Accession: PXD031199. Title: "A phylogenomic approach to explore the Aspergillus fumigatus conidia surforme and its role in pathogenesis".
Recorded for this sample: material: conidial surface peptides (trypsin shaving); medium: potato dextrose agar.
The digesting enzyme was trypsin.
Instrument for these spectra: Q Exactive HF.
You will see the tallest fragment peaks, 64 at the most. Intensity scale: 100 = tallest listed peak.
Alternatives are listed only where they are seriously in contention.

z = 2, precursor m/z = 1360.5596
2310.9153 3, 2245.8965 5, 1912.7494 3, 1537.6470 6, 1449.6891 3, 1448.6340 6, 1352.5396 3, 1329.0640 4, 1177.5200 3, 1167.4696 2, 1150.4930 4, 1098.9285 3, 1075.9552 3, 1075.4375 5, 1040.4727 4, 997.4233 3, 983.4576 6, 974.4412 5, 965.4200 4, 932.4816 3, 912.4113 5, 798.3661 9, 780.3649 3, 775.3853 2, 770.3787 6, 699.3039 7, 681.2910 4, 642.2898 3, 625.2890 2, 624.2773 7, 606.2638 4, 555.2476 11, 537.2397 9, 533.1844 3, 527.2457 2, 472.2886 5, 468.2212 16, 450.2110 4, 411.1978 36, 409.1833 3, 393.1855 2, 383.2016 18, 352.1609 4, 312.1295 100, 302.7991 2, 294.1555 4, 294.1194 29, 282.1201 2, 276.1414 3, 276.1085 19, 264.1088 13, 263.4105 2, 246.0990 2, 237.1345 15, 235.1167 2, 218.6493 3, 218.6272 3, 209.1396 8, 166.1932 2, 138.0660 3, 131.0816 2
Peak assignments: 312.13 = b3 +SSH; 411.20 = b4 +V; 468.22 = b5 +G; 555.25 = b6 +S; 642.29 = b7 +S; 699.30 = b8 +G; 798.37 = b9 +V; 912.41 = b10 +N; 983.46 = b11 +A; 1040.47 = b12 +G; 1177.52 = b13 +H; 1448.63 = b15 +RD; 294.12 = b3-H2O; 393.19 = b4-H2O; 450.21 = b5-H2O; 537.24 = b6-H2O; 624.28 = b7-H2O; 681.29 = b8-H2O; 780.36 = b9-H2O; 997.42 = b20-H2O^2; 1098.93 = b22-NH3^2; 383.20 = a4; 770.38 = a9; 209.14 = internal HV-CO; 237.13 = internal HV; 294.16 = internal HVG
Match: SSHVGSSGVNAGHRDEM(ox)TADSDGDASAS, very likely, 90%
Chemical formula: C103H162N36O49S; Theoretical neutral mass: 2719.1012 Da; Precursor mass error: +1.3 ppm; Share of listed intensity explained: 70%; Bond coverage: 12 of 27